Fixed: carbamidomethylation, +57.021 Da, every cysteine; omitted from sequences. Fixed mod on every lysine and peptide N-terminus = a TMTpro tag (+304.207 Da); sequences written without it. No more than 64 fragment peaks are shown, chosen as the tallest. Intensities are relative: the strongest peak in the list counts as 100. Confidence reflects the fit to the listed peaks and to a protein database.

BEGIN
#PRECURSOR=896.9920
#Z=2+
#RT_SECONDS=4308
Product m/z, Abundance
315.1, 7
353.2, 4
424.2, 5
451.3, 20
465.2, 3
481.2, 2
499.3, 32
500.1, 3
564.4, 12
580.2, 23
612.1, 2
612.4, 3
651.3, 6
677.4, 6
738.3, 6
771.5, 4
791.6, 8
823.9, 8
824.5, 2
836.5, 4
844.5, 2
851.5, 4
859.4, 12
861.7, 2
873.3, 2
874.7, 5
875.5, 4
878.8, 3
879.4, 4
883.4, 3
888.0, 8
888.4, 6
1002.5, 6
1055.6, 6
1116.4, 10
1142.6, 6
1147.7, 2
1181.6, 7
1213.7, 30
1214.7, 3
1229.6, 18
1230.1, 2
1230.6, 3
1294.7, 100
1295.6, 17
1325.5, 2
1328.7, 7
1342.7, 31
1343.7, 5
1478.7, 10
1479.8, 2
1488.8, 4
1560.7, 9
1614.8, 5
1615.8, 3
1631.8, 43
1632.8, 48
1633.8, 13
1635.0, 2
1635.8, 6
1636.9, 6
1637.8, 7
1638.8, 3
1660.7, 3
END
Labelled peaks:
451.3: y(1)
564.4: y(2)
677.4: y(3)
791.6: y(4)
1055.6: y(6)
1142.6: y(7)
1213.7: y(8)
1328.7: y(9)
465.2: b(1)
580.2: b(2)
651.3: b(3)
738.3: b(4)
1002.5: b(6)
1116.4: b(7)
1229.6: b(8)
1342.7: b(9)
875.5: y(5)-NH3
883.4: b(5)-H2O
888.0: prec-H2O^2+
1214.7: y(8) M+1
1343.7: b(9) M+1
Suggested sequence: CDASYTNLLK
How sure: 99%
Modifications: only the fixed ones | Theoretical neutral mass: 1791.9686 Da | Bond coverage: 8 of 9 | Source protein: Iminophenyl-pyruvate dimer synthase domain-containing protein (KY5_0650, A0A291Q2D9) | Location: 851-860 | Taxon: Streptomyces formicae | Residues the ladder does not order: Y5-T6

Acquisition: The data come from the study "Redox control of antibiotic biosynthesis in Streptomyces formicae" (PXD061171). This sample is of Streptomyces formicae origin. The sample: material: whole-cell biomass; medium: SFM agar; time: 5 days growth. The protease here was trypsin. Tandem mass spectra were obtained on Orbitrap Eclipse by means of CID fragmentation. Fragment masses are of low resolution, good to about 0.5 m/z.